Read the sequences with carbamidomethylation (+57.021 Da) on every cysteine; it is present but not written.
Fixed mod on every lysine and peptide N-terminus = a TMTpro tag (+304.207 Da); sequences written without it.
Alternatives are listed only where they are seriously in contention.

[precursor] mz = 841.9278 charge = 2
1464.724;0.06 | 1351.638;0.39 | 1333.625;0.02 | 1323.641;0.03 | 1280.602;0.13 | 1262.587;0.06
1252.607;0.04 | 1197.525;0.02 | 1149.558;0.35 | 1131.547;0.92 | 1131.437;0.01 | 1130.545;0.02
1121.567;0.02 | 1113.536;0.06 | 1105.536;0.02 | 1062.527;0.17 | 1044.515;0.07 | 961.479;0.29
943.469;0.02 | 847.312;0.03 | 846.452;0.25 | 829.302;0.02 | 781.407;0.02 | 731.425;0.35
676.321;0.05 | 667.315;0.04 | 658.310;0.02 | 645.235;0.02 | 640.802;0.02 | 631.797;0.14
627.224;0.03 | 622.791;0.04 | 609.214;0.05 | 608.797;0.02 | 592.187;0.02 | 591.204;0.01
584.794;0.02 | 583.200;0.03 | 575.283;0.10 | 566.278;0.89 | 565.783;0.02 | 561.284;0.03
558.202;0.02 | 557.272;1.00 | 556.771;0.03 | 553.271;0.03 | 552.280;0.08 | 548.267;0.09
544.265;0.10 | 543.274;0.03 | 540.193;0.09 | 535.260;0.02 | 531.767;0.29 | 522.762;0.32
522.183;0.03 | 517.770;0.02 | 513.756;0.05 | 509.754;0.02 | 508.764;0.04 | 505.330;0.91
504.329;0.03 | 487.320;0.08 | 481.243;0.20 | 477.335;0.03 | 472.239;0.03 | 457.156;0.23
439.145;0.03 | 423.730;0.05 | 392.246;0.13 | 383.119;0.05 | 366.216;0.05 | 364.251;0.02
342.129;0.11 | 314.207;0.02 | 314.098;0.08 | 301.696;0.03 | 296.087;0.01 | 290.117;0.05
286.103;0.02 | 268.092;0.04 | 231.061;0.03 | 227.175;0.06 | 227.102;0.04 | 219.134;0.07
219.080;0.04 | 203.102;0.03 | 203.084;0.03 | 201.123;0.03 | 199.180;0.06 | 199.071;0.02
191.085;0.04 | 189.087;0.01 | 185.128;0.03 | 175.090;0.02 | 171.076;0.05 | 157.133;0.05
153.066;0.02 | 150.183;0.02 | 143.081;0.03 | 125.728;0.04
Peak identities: 219.134 y2 +LS, 392.246 b1 +S, 505.330 b2 +L, 731.425 b4 +PE, 846.452 b5 +D, 961.479 b6 +D, 1062.527 b7 +T, 1149.558 b8 +S, 1280.602 b9 +M, 1351.638 b10 +A, 1464.724 b11 +I, 201.123 y2-H2O, 314.207 y3-H2O, 487.320 b2-H2O, 943.469 b6-H2O, 1044.515 b7-H2O, 1131.547 b8-H2O, 1262.587 b9-H2O, 1333.625 b10-H2O, 364.251 a1, 477.335 a2, 1121.567 a8, 1252.607 a9, 1323.641 a10, 157.133 internal AI-CO, 171.076 internal TS-H2O, 175.090 internal MA-CO, 185.128 internal AI, 189.087 internal TS, 191.085 internal SM-CO, 199.180 internal IL-CO, 203.084 internal MA, 219.080 internal SM, 227.102 internal PE, 227.175 internal IL, 231.061 internal DD, 290.117 internal SMA, 342.129 internal PED, 457.156 internal PEDD, 558.202 internal PEDDT, 645.235 internal PEDDTS
ID: SLPEDDTSMAILS (confidence 0.99)
Mods: only the fixed ones
Calculated mass: 1681.8405 Da
Matched intensity: 53%
Bond coverage: 10 of 12
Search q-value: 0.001
Observed mass: 1681.841 Da
Order taken from the database: P3-E4, L12-S13

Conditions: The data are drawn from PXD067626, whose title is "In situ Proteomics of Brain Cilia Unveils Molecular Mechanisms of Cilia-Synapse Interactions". The sample analysed here came from Mus musculus. Sample details: extract: streptavidin-enriched biotinylated proteins; fraction: fraction 2. Proteolytic enzyme: trypsin. Fragmentation was carried out by HCD.